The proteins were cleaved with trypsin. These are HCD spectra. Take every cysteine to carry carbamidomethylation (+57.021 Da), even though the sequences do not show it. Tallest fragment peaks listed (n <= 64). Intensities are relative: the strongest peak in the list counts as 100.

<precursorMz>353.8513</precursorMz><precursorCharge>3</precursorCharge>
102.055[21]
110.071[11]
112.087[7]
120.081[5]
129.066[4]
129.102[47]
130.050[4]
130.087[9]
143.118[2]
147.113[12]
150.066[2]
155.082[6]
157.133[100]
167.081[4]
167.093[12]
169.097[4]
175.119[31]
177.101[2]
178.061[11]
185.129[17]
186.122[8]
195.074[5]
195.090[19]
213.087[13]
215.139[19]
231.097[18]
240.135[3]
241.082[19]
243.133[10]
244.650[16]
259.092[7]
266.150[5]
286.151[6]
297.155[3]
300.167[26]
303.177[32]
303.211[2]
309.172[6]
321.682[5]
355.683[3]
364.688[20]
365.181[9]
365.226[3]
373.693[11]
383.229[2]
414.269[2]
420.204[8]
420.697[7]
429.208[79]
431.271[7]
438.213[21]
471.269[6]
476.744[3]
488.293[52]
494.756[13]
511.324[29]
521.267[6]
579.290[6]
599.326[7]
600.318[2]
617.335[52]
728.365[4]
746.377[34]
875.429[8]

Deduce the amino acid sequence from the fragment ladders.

A precursor at m/z 353.8513 with charge 3+ means a neutral mass of 1058.532 Da.

y ions: C-terminus first, starting mass water plus a proton (19.018):
y1 175.119: +156.101 = R
y2 303.177: +128.058 = Q
y3 431.271: +128.094 = K
y4 488.293: +57.022 = G
y5 617.335: +129.042 = E
y6 746.377: +129.042 = E
Delta mass, final y ion to intact peptide (MH+): 313.16 = a gap that this step does not resolve

Together the steps give <gap 313.16>EEGKQR, with each open stretch written as its mass.

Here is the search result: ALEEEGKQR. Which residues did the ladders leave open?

313.16: ALE, 313.164 by calculation
Total: 1058.536 Da calculated, 1058.532 Da from the precursor.

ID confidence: almost certain, 99%
Peak annotations: 102.055 -> immonium E, 112.087 -> immonium R-NH3, 157.133 -> a2, 175.119 -> y1, 185.129 -> b2, 186.122 -> internal GK, 215.139 -> internal LE-CO, 231.097 -> internal EE-CO, 241.082 -> internal EE-H2O, 243.133 -> internal LE, 244.650 -> y4²⁺, 259.092 -> internal EE, 286.151 -> y2-NH3, 300.167 -> y5-H2O²⁺, 303.177 -> y2, 309.172 -> y5²⁺, 364.688 -> y6-H2O²⁺, 365.181 -> y6-NH3²⁺, 373.693 -> y6²⁺, 429.208 -> y7-H2O²⁺, 431.271 -> y3, 438.213 -> y7²⁺, 471.269 -> y4-NH3, 488.293 -> y4, 494.756 -> y8²⁺, 599.326 -> y5-H2O, 617.335 -> y5, 728.365 -> y6-H2O, 746.377 -> y6